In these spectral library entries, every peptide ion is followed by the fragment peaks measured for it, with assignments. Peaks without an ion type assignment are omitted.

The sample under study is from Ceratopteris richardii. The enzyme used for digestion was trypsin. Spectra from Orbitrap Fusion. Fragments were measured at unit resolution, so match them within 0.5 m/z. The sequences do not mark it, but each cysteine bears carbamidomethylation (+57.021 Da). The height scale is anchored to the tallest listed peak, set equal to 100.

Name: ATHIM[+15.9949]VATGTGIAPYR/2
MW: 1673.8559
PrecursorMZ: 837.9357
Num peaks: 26
310.0 16 b3+
423.2 14 b4+
435.2 35 y3+
506.3 49 y4+
570.2 20 b5+
669.3 32 b6+
676.4 29 y6+
740.3 16 b7+
752.1 97 y14++
777.5 18 y7+
802.4 12 y15++
828.8 41 precursor-H2O++
935.6 56 y9+
936.6 18 y9+ isotope
999.6 22 b10+
1006.5 100 y10+
1007.5 34 y10+ isotope
1105.6 55 y11+
1106.7 17 y11+ isotope
1169.6 43 b12+
1170.6 18 b12+ isotope
1240.6 51 b13+
1241.7 21 b13+ isotope
1252.6 90 y12+
1253.7 36 y12+ isotope
1365.7 34 y13+
Estimated confidence: 99%